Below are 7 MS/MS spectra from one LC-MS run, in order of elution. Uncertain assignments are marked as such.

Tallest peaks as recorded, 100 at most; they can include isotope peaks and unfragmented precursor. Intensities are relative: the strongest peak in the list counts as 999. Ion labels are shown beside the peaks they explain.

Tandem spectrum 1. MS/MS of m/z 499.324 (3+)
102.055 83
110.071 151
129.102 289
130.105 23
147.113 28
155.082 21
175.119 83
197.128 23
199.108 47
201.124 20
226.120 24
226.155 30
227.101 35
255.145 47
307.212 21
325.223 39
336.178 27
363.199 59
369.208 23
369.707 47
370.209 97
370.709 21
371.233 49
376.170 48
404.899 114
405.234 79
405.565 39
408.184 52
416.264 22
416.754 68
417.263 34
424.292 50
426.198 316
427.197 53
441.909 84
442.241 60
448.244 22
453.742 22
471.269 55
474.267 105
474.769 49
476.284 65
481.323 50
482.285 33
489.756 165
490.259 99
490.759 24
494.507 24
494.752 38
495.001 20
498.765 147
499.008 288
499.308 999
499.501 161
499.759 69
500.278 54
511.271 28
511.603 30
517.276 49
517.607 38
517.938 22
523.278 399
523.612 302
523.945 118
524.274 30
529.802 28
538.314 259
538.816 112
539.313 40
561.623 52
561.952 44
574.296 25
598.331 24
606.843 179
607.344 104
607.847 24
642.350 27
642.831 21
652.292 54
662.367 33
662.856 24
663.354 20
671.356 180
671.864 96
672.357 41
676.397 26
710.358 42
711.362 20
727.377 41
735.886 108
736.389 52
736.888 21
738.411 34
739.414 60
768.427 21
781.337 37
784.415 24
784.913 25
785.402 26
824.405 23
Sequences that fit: unidentified

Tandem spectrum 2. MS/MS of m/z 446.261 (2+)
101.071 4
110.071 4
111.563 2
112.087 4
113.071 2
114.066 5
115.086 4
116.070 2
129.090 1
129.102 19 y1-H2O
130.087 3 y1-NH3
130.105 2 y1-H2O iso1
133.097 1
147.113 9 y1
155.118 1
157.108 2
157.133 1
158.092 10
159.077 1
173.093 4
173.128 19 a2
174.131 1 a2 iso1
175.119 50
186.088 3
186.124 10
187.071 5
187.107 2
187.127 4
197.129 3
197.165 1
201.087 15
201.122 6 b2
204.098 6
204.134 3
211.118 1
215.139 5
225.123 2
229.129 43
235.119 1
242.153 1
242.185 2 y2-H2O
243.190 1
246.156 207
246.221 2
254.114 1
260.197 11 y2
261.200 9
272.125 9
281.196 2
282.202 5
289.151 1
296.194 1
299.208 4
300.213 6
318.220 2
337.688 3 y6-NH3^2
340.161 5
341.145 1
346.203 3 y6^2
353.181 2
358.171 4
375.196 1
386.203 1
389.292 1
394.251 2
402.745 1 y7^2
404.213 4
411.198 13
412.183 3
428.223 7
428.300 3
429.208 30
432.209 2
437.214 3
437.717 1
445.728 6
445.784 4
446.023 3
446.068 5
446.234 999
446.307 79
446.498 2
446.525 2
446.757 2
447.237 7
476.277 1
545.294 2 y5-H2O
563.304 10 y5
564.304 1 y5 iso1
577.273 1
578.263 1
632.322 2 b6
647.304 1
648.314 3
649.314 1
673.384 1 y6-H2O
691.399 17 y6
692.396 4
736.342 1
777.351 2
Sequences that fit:
1. SIKSSELK | speculative
2. SLKSSELK | speculative

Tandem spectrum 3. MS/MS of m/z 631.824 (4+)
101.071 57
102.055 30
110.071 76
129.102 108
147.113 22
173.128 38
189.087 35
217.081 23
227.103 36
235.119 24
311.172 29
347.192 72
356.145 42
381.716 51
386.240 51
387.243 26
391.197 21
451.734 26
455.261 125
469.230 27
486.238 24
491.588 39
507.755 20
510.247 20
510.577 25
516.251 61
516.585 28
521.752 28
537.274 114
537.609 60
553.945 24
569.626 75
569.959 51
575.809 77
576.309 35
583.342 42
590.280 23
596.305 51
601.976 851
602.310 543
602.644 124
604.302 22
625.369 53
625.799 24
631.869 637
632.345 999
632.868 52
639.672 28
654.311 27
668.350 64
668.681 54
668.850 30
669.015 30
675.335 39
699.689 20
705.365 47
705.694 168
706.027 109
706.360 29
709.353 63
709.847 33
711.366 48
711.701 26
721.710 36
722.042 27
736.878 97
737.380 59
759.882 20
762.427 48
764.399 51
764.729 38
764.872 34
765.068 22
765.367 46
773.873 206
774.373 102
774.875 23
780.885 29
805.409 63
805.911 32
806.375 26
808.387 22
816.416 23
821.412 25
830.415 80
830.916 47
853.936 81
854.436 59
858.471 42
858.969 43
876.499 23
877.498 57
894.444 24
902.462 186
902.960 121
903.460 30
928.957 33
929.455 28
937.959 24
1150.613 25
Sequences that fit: unassigned

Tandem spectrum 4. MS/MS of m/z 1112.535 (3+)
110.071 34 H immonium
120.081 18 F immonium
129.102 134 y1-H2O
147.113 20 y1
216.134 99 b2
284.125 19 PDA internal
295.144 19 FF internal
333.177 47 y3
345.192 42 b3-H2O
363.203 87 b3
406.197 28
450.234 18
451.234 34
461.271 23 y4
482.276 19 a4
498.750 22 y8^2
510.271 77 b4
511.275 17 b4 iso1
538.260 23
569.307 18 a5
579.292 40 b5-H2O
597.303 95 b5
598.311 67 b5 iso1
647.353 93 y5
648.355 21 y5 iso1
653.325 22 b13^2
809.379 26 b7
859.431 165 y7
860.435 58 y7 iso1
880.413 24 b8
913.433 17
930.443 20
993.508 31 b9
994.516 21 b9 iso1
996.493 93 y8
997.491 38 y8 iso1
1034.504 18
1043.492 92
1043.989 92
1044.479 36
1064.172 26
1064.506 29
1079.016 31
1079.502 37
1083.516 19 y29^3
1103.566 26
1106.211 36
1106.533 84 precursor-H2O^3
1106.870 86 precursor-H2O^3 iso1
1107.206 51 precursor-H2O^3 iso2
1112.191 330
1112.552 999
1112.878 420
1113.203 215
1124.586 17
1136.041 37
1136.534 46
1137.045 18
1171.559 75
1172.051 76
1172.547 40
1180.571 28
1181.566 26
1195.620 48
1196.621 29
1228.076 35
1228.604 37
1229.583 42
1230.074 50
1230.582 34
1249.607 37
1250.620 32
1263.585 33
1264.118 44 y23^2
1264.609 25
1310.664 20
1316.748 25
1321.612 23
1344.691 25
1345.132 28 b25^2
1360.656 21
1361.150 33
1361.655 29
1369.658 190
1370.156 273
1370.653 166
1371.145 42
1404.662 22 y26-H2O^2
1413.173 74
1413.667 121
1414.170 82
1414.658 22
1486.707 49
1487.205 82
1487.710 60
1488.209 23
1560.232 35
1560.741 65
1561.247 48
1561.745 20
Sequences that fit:
1. SKFFSPDALSGAPEGFECLDAK[Acetyl]HPDWKGEK | good

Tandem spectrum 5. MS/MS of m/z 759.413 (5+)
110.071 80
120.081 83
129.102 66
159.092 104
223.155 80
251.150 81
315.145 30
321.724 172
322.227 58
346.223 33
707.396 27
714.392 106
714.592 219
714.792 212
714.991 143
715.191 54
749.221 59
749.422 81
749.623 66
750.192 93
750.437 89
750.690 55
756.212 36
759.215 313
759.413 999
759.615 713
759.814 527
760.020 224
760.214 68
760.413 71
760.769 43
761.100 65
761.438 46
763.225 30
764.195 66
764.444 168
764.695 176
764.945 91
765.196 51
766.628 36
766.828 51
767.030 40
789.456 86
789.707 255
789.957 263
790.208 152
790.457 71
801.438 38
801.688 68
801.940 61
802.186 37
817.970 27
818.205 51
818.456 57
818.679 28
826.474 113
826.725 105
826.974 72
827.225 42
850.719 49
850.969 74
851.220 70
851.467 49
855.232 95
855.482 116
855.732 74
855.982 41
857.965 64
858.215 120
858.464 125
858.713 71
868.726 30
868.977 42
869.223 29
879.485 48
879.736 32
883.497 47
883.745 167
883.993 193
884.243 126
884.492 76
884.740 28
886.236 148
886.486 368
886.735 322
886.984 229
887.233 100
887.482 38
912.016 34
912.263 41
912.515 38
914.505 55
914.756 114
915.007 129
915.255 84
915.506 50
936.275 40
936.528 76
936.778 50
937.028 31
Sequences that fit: no peptide assigned

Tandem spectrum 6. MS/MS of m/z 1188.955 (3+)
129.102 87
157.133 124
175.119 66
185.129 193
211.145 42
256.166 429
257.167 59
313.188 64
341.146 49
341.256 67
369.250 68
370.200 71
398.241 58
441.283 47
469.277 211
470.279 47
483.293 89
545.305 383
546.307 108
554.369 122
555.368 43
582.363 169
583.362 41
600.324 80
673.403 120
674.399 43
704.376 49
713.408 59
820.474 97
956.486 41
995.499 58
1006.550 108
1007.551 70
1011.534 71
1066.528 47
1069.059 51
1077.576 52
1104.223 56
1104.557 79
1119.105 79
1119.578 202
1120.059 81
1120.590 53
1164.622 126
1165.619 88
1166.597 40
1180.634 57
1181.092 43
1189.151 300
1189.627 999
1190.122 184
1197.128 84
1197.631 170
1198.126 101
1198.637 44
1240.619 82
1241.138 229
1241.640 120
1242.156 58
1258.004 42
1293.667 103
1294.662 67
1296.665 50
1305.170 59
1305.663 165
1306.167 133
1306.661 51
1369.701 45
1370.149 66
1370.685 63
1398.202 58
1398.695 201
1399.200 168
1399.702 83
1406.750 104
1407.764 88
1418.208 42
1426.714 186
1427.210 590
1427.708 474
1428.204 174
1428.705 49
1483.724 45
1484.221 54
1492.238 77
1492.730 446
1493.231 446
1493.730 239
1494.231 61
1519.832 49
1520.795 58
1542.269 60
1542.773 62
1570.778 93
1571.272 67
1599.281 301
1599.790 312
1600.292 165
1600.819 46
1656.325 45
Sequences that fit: no confident match
Seems to contain ions of: ALAIGGVMGGEESGVTDATTDIILESAWFKPSSVR [z=3] - 175.119 y1, 185.129 b2, 256.166 b3, 369.250 b4, 483.293 b6, 545.305 y5, 582.363 b7, 673.403 y6, 956.486 b11, 1006.550 y8, 1164.622 y10, 1293.667 y11, 1406.750 y12, 1519.832 y13

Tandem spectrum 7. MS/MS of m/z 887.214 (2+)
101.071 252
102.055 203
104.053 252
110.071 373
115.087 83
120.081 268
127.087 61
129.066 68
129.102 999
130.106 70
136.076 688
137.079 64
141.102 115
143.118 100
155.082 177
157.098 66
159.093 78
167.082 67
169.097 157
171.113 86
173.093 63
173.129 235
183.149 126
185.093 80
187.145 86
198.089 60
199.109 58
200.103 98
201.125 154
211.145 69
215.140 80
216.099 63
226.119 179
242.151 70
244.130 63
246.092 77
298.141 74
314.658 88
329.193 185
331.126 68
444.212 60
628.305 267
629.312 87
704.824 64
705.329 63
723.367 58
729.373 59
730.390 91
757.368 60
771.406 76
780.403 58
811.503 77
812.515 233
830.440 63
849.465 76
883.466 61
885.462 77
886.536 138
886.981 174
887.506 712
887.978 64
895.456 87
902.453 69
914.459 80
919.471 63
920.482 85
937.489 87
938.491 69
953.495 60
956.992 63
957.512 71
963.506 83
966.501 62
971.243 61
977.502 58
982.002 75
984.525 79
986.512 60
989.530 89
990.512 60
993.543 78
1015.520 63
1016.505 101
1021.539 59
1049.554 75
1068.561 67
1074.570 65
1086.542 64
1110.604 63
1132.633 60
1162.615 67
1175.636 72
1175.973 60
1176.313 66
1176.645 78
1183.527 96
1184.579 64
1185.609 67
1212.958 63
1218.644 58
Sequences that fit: no reliable match

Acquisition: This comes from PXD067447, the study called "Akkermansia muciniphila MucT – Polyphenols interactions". Organism of origin: Akkermansia muciniphila ATCC BAA-835. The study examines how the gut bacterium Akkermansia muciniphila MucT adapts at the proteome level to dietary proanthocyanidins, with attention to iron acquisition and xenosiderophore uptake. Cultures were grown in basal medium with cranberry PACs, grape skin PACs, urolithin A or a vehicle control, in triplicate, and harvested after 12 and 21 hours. The sample: strain: MucT (ATCC BAA-835); material: cells; medium: basal medium; treatment: vehicle control; time: 21 h. The enzyme used for digestion was trypsin. Instrument used: Orbitrap Exploris 480. Fragmentation used: HCD.